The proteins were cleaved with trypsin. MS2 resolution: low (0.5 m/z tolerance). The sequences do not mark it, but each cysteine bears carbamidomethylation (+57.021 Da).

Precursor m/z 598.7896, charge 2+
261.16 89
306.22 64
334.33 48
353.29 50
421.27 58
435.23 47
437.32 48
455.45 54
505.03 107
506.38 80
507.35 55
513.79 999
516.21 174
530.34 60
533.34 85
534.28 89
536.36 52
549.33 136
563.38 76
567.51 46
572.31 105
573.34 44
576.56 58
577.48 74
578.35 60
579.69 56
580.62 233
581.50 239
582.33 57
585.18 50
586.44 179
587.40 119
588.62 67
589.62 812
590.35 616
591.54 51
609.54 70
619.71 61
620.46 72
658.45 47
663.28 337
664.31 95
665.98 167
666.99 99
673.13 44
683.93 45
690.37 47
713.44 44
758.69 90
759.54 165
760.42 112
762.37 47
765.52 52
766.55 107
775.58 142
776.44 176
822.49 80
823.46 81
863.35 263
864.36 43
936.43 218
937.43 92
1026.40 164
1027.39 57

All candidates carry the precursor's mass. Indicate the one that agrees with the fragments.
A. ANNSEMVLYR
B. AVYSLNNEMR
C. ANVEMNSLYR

Pick B, AVYSLNNEMR. b and y ions with a match: 3 for A, 13 for B and 2 for C.

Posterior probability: 0.99
Assignments: 334.33 -> b3, 421.27 -> b4, 435.23 -> y3, 513.79 -> y8(2+), 516.21 -> b5-H2O, 534.28 -> b5, 549.33 -> y4, 563.38 -> y9(2+), 589.62 -> parent-H2O(2+), 663.28 -> y5, 664.31 -> y5 M+1, 762.37 -> b7, 776.44 -> y6, 863.35 -> y7, 864.36 -> y7 M+1, 1026.40 -> y8, 1027.39 -> y8 M+1